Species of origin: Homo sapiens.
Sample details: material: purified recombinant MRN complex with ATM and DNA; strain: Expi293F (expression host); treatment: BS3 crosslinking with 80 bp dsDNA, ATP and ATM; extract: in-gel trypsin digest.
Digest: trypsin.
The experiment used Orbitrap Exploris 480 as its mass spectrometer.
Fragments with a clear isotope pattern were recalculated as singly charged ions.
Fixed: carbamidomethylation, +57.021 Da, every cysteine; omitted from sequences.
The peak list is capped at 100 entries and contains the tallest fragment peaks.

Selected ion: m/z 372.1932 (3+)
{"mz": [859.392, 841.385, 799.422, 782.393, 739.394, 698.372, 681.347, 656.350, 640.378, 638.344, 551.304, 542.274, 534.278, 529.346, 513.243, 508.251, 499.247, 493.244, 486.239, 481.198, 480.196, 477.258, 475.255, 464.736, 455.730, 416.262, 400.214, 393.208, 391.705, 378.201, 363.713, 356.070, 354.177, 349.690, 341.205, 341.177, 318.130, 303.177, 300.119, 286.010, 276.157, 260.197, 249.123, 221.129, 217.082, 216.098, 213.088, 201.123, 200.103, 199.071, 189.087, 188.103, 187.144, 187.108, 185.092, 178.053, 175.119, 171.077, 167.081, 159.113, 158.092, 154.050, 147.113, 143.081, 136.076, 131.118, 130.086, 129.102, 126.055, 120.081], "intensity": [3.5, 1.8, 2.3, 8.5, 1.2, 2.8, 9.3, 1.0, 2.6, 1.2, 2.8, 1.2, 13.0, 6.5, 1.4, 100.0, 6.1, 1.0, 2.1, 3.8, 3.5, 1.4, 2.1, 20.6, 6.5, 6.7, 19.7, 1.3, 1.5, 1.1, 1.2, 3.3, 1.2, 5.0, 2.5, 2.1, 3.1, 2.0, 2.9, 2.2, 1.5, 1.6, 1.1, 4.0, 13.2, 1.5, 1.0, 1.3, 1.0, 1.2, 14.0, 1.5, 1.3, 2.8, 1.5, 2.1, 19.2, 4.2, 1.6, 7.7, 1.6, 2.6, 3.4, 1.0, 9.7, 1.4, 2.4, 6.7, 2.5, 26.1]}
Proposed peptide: VSETFGYRR
ID confidence: 99%
PTMs: none
Formula: C49H75N15O15
Calculated mass: 1113.5567 Da
Precursor mass error: +1.0 ppm
Observed mass: 1113.558 Da
Annotation: 120.08 [imm F]; 136.08 [imm Y]; 158.09 [y1-NH3]; 159.11 [a2]; 175.12 [y1]; 187.11 [b2]; 189.09 [internal SE-CO]; 199.07 [internal SE-H2O]; 217.08 [internal SE]; 221.13 [internal TF-CO]; 249.12 [internal TF]; 276.16 [y4²⁺]; 300.12 [internal SET-H2O]; 318.13 [internal SET]; 341.18 [y5-NH3²⁺]; 349.69 [y5²⁺]; 391.71 [y6-NH3²⁺]; 400.21 [y6²⁺]; 455.73 [y7-H2O²⁺]; 464.74 [y7²⁺]; 477.26 [y3-NH3]; 499.25 [y8-H2O²⁺]; 508.25 [y8²⁺]; 534.28 [y4-NH3]; 551.30 [y4]; 681.35 [y5-NH3]; 698.37 [y5]; 782.39 [y6-NH3]; 799.42 [y6]